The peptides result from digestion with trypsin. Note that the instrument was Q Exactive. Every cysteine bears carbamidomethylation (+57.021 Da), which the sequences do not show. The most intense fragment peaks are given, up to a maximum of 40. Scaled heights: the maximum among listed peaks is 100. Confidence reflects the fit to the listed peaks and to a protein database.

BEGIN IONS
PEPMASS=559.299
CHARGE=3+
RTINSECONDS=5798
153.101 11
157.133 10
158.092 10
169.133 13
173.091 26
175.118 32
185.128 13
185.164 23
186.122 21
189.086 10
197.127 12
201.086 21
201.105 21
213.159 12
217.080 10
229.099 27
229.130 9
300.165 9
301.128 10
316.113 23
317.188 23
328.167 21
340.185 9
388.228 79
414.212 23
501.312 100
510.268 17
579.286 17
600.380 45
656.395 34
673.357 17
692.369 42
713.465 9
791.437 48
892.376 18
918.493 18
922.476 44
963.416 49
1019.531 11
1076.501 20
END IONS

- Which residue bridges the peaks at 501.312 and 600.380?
  Subtraction gives 99.068, which matches the residue mass of valine (V) (99.068).

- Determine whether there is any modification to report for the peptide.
  No.

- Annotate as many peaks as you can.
  - 175.118: y1 +R
- 317.188: y3 +AA
- 388.228: y4 +A
- 501.312: y5 +L
- 600.380: y6 +V
- 713.465: y7 +L
- 414.212: b3 +IYH
- 892.376: b7
- 963.416: b8 +A
- 1076.501: b9 +L
- 158.092: y1-NH3
- 229.130: y2-NH3
- 300.165: y3-NH3
- 579.286: b10-H2O++
- 157.133: int. AL-CO
- 173.091: int. EA-CO
- 185.128: int. AL
- 185.164: int. LV-CO
- 201.086: int. EA
- 213.159: int. LV
- 301.128: int. YH
- 316.113: int. GEE

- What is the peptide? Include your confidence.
  IYHYGEEALVLAAAR (very strong, 99%)

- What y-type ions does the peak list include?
  y1, y3, y4, y5, y6 and y7.

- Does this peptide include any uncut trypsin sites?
  No.

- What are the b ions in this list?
  b3, b7, b8 and b9.